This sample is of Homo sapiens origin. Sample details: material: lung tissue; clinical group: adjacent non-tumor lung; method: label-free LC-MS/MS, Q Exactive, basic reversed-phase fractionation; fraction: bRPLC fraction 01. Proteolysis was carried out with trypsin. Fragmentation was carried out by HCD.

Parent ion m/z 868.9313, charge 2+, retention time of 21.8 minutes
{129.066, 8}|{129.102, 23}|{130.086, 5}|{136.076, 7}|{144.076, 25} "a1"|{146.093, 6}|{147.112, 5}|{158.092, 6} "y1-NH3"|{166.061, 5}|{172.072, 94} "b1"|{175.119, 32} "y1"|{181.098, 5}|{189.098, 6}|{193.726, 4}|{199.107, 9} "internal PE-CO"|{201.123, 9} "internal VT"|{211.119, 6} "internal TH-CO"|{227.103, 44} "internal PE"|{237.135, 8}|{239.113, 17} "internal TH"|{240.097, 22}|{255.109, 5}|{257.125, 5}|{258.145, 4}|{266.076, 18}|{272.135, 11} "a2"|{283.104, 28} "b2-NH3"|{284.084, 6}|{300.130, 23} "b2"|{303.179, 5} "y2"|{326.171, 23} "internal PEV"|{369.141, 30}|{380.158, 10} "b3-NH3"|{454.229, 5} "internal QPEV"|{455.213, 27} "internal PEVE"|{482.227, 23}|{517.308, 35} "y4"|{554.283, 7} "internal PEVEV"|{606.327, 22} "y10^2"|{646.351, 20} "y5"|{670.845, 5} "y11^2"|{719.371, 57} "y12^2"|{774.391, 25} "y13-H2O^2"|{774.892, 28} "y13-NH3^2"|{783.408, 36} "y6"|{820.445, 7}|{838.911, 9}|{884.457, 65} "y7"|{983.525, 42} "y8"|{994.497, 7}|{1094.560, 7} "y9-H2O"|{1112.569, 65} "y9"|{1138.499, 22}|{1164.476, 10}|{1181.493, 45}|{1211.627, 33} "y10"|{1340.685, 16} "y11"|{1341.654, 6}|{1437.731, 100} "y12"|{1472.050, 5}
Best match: [+43.0058]-QQPEVEVTHETLQR
Est. probability: 0.99
Other contenders: none
Mods: carbamylation on the N-terminus
Chemical formula: C72H117N23O27
Calculated monoisotopic mass: 1735.8489 Da
Intensity explained: 75%
Observed mass: 1735.848 Da
Order not shown by the fragments: T11-L12